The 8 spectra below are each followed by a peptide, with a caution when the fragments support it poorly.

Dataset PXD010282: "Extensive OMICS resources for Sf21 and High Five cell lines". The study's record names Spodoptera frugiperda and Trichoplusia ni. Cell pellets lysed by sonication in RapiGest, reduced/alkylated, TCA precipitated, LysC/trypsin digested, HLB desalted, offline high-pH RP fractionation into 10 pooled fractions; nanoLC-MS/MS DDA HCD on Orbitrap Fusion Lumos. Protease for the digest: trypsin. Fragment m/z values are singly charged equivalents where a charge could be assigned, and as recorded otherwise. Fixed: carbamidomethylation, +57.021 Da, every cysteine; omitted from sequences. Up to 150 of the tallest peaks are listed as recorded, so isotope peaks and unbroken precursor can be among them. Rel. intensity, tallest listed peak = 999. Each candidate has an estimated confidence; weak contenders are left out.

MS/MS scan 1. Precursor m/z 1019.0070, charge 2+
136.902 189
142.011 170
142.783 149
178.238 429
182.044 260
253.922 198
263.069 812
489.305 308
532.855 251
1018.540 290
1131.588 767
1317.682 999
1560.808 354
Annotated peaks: 1317.682 (y12) | 263.069 (b2) | 1131.588 (y10) | 1560.808 (y15) | 489.305 (y4)
Possible sequences: {"DM(ox)LTGSVSVAEIEAELQTK": "90%"}
Formula: C85H145N21O34S
Theoretical neutral mass: 2035.9984 Da
Matched intensity: 63%

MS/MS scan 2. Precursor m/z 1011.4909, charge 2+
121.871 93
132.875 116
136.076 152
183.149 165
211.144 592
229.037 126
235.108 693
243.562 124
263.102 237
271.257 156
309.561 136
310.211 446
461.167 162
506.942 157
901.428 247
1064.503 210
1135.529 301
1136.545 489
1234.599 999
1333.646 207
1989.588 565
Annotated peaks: 1234.599 (y10) | 235.108 (a2) | 211.144 (internal PL) | 310.211 (internal PLV) | 1135.529 (y9) | 901.428 (y7) | 263.102 (b2) | 183.149 (internal PL-28) | 461.167 (b4-18) | 136.076 (immonium Y)
Possible sequences: {"DFTDPLVVAYYDVDYVK": "90%"}
Formula: C96H136N18O30
Theoretical neutral mass: 2020.9670 Da
Matched intensity: 63%

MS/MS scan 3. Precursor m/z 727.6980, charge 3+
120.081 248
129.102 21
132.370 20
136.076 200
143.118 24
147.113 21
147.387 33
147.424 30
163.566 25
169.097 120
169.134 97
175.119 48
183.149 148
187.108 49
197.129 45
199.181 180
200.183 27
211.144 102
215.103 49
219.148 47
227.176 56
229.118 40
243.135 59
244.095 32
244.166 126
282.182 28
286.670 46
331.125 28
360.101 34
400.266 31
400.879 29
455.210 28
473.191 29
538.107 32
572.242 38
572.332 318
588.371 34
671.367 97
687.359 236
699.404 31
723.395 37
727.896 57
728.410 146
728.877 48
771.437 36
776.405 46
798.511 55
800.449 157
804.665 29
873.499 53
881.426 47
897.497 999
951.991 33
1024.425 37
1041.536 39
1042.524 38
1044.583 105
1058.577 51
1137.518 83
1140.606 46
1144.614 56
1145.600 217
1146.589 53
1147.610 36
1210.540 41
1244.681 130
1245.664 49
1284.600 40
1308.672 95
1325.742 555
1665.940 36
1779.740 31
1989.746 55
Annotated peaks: 897.497 (y7) | 1325.742 (y11) | 572.332 (y4) | 120.081 (immonium F) | 687.359 (y5) | 800.449 (y6) | 183.149 (internal PI-28) | 169.097 (internal PA) | 211.144 (internal PI) | 1137.518 (b10) | 243.135 (internal EL) | 215.103 (b2) | 187.108 (a2) | 175.119 (y1) | 286.670 (y4(2+)) | 1284.600 (b11) | 229.118 (internal ID) | 723.395 (y12-17(2+)) | 473.191 (internal DDEL) | 282.182 (internal PAL)
Possible sequences: {"VDDELM(ox)HPALFPIDHIFR": "99%"}
Formula: C100H149N25O28S
Theoretical neutral mass: 2180.0725 Da
Matched intensity: 53%

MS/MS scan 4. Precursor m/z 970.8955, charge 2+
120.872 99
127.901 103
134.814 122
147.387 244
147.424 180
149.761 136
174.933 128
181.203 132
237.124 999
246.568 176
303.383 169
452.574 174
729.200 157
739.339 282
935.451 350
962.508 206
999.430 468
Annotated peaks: 237.124 (a2) | 999.430 (y8) | 935.451 (y8-64) | 739.339 (y6)
Possible sequences: {"TYFDEDGNPYTM(ox)DQTK": "60%"}

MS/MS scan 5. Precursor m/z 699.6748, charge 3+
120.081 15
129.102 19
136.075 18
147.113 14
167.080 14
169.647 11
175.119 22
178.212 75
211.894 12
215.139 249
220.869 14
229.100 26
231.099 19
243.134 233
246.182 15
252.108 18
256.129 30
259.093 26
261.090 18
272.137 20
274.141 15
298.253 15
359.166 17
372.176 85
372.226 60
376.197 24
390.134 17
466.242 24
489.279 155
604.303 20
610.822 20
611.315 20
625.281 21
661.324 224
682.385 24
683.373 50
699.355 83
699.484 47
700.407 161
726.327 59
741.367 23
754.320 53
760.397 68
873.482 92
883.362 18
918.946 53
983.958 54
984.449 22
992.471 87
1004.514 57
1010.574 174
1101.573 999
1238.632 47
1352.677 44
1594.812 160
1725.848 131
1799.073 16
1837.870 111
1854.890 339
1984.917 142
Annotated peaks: 1101.573 (y10) | 1854.890 (y16) | 215.139 (a2) | 243.134 (b2) | 661.324 (y6) | 1594.812 (y14) | 489.279 (y4) | 1725.848 (y15) | 1837.870 (y16-17) | 873.482 (y8) | 992.471 (y17(2+)) | 372.176 (b3) | 760.397 (y7) | 1004.514 (y9) | 983.958 (y17-17(2+)) | 918.946 (y16-18(2+)) | 1238.632 (y11) | 1352.677 (y12) | 229.100 (internal PM) | 259.093 (internal EE) | 376.197 (y3) | 741.367 (y13(2+)) | 175.119 (y1) | 611.315 (y11-17(2+)) | 604.303 (y5) | 610.822 (y11-18(2+)) | 272.137 (y2-17) | 231.099 (internal EE-28) | 252.108 (internal NH) | 261.090 (internal EM) | 390.134 (internal EEM) | 359.166 (y3-17)
Possible sequences: {"IEEMLENHPMLVGDISNR": "99%"}
Formula: C88H145N25O30S2
Theoretical neutral mass: 2096.0031 Da
Matched intensity: 74%

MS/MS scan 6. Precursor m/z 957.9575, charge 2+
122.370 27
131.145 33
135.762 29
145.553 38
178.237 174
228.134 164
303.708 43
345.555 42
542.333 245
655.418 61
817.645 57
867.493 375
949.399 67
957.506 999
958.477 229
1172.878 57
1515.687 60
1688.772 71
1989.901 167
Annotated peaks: 867.493 (y8) | 542.333 (y5) | 228.134 (b2) | 655.418 (y6) | 1515.687 (y13)
Possible sequences: {"VQATDEM(ox)EQPDLPQAVK": "90%"}
Formula: C80H131N21O31S
Theoretical neutral mass: 1913.9041 Da
Matched intensity: 31%

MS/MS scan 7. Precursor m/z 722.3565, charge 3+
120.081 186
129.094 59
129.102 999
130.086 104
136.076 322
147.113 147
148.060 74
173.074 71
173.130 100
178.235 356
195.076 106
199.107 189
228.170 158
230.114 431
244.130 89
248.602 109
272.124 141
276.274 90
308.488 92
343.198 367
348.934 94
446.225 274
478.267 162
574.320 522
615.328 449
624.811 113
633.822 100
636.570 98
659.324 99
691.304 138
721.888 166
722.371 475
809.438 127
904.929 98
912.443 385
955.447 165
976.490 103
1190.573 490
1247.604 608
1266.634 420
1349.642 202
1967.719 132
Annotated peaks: 129.102 (y1-18) | 1247.604 (y11) | 1190.573 (y10) | 615.328 (y5) | 343.198 (b3) | 136.076 (immonium Y) | 120.081 (immonium F) | 478.267 (y4) | 228.170 (b2) | 147.113 (y1) | 130.086 (y1-17)
Possible sequences: {"VKDPTEFTGPESYVHSMIK": "90%"}
Formula: C97H149N23O31S
Theoretical neutral mass: 2164.0511 Da
Matched intensity: 42%

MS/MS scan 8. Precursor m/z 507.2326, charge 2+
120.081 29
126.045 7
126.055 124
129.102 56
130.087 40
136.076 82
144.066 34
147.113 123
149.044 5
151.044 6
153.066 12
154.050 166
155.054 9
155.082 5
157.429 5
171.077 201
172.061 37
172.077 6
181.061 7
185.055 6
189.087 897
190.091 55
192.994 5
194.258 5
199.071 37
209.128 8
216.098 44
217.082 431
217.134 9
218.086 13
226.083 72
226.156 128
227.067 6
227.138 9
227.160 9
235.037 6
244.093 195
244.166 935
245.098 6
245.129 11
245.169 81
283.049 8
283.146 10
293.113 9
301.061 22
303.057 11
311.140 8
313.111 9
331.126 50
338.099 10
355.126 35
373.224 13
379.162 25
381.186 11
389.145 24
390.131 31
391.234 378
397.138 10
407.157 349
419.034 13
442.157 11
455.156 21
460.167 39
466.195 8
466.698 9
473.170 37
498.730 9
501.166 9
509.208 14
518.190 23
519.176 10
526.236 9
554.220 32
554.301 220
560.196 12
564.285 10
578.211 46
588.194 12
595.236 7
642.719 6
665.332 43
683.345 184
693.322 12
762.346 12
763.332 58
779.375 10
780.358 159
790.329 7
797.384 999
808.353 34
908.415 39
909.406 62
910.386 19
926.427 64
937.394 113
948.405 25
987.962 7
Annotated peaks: 797.384 (y6) | 244.166 (y2) | 189.087 (a2) | 217.082 (b2) | 391.234 (y3) | 407.157 (internal NEY) | 554.301 (y4) | 244.093 (internal EN) | 683.345 (y5) | 780.358 (y6-17) | 226.156 (y2-18) | 147.113 (y1) | 136.076 (immonium Y) | 245.169 (y2 M+1) | 226.083 (internal EN-18) | 926.427 (y7) | 909.406 (y7-17) | 129.102 (y1-18) | 190.091 (a2 M+1) | 331.126 (b3) | 216.098 (internal EN-28) | 665.332 (y5-18) | 130.087 (y1-17) | 460.167 (b4) | 908.415 (y7-18) | 199.071 (b2-18) | 120.081 (immonium F) | 389.145 (internal NEY-18) | 218.086 (b2 M+1) | 373.224 (y3-18) | 442.157 (b4-18) | 245.129 (internal FP) | 779.375 (y6-18) | 283.146 (internal YF-28) | 227.160 (y2-18 M+1) | 293.113 (internal EY) | 217.134 (internal FP-28) | 313.111 (b3-18) | 227.138 (y2-17) | 311.140 (internal YF) | 245.098 (internal EN M+1)
Possible sequences: {"SENEYFPK": "99%"}
Formula: C46H64N10O16
Theoretical neutral mass: 1012.4502 Da
Matched intensity: 81%